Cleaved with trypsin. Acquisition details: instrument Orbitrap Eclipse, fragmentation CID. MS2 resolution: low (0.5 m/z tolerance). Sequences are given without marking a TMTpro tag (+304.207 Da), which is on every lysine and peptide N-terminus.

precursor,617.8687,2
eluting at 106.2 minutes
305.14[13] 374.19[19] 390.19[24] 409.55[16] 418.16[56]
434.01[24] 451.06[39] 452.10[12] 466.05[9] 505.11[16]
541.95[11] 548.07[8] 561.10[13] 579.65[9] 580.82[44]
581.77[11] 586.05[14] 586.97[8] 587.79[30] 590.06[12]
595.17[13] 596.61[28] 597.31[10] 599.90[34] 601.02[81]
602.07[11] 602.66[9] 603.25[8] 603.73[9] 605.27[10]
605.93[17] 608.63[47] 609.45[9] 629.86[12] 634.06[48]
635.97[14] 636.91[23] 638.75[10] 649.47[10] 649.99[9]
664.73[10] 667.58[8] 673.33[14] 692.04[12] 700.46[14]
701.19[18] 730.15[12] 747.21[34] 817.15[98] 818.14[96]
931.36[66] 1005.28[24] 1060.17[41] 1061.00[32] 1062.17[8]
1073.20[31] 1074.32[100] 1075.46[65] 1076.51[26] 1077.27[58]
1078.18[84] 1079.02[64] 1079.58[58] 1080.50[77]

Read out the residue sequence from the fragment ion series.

A neutral mass of 1233.723 Da follows from the precursor at m/z 617.8687 with charge 2+.

y ions read from the C-terminal end; the starting point is water plus a proton (19.018):
y? 601.02: +582.00 = a gap (residues unknown)
y? 730.15: +129.13 = E
y? 817.15: +87.00 = S
Delta mass, final y ion to intact peptide (MH+): 417.58 = L/I with the terminal +304.21

Series: b; read from: N-terminus; start: a proton (1.007):
b1 418.16: +417.15 = L/I with the terminal +304.21
b2 505.11: +86.95 = S
b3 634.06: +128.95 = E
b4 747.21: +113.15 = L/I
b6 931.36: +184.15 = a gap that may be A + L/I, or P + S (this step gives no order)
b7 1060.17: +128.81 = E
(MH+ - H2O) less the final b ion: 156.55 = R

The steps fix LSEL[gap 184.15]ER, where a mass stands for residues that they leave open. I and L are not distinguished.

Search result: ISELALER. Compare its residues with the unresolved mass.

The gap of 184.15 is AL, calculated 184.121.
Whole peptide: calculated 1233.725 Da, measured 1233.723.

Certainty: 99%
Fragment assignments:
b1	418.16
b2	505.11
y5	601.02
y5+i	602.07
precursor-H2O²⁺	608.63
b3	634.06
y6	730.15
b4	747.21
y7	817.15
b6	931.36
b7	1060.17
b7+i	1061.00